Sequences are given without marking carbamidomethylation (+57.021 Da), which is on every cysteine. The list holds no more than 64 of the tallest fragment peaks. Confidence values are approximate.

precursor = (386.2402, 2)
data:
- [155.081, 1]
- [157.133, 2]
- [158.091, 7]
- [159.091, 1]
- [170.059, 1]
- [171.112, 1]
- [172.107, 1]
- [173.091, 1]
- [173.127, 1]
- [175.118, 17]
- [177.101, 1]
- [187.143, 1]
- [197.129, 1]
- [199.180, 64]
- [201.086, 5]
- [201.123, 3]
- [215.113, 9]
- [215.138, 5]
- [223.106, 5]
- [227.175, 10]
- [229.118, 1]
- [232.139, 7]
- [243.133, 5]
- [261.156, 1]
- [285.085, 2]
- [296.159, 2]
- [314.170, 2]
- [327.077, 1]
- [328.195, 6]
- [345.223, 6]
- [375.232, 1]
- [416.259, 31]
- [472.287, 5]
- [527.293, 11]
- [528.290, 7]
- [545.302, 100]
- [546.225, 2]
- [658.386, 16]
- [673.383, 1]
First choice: LLEALGR - 50% / ILEALGR - 50%
These differ only by I and L, which have the same mass.
Precursor neutral mass: 770.466 Da
Ion assignments (top candidate): y1 (175.118) | y2 (232.139) | y3 (345.223) | y4 (416.259) | y5 (545.302) | y6 (658.386) | b2 (227.175) | y1-NH3 (158.091) | y2-NH3 (215.113) | y3-NH3 (328.195) | y5-H2O (527.293) | a2 (199.180) | int. LG (171.112) | int. EA-CO (173.091) | int. EA (201.086) | int. LE-CO (215.138) | int. LE (243.133) | int. LEA-H2O (296.159) | int. LEA (314.170)

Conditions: Cleavage enzyme: trypsin. Spectra from Q Exactive.